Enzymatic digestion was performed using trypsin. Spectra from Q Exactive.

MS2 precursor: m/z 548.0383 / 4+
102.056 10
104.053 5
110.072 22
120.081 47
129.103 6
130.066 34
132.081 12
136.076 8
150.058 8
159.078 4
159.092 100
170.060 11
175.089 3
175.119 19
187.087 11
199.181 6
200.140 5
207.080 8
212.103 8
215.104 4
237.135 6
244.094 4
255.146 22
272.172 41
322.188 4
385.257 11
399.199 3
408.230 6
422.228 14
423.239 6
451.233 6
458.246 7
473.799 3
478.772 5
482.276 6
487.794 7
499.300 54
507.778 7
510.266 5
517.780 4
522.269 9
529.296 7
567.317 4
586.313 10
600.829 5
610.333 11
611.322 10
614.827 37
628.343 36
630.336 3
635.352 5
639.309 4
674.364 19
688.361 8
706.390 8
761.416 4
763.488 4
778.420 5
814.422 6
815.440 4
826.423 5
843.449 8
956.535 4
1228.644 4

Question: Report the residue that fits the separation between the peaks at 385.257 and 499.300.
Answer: The residue matching the gap of 114.043 is asparagine (N), residue mass 114.043.

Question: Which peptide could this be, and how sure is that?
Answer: VDVHAIAHLTGGGFWENIPR [0.99]

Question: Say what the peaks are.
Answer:
159.09  W immonium
499.30  y4
120.08  F immonium
272.17  y2
614.83  b13^2
628.34  y5
110.07  H immonium
255.15  y2-17
175.12  y1
422.23  b8^2
385.26  y3
610.33  y5-18
102.06  E immonium
586.31  b12^2
611.32  y5-17
522.27  b5
688.36  b14^2
706.39  b7
843.45  b8
529.30  b10^2
451.23  b4
814.42  y6
423.24  a4
482.28  y4-17
237.14  int VH
635.35  b6
478.77  b9^2
1228.64  b13
215.10  b2
956.54  b9
159.08  int TG
322.19  int HAI
244.09  int EN
399.20  y6-17^2

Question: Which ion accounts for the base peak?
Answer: mz=159.092; ion=W immonium; description=the immonium ion of tryptophan

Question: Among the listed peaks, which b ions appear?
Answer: b2, b4, b5, b6, b7, b8, b9, b10, b12, b13 and b14.